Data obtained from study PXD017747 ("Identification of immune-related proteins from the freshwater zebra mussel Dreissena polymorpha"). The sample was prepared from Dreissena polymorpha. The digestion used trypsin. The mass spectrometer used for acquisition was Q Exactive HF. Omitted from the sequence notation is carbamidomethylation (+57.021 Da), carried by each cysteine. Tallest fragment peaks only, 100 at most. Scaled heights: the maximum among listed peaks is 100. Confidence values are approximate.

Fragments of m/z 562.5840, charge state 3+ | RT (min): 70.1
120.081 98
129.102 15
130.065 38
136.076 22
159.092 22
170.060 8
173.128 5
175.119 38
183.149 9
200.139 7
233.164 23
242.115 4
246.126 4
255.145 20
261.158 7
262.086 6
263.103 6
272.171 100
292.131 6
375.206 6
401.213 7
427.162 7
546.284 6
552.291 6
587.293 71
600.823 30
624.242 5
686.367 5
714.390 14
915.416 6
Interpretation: QYTCAFDNVWEPR
Estimated confidence: 0.99
Chemical formula: C75H104N20O23S | Calculated mass: 1684.7304 Da | Intensity explained: 69% | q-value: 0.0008 | Residues whose order the peaks leave open: Q1-Y2, T3-A5, D7-N8
Peaks accounted for: y2+ 272.17; imm F 120.08; y4+ 587.29; y1+ 175.12; imm W 159.09; imm Y 136.08; y2-NH3+ 255.15; y3+ 401.21; TC internal 262.09; FD internal 263.10; b2+ 292.13; y7+ 915.42; y5+ 686.37; b5+ 624.24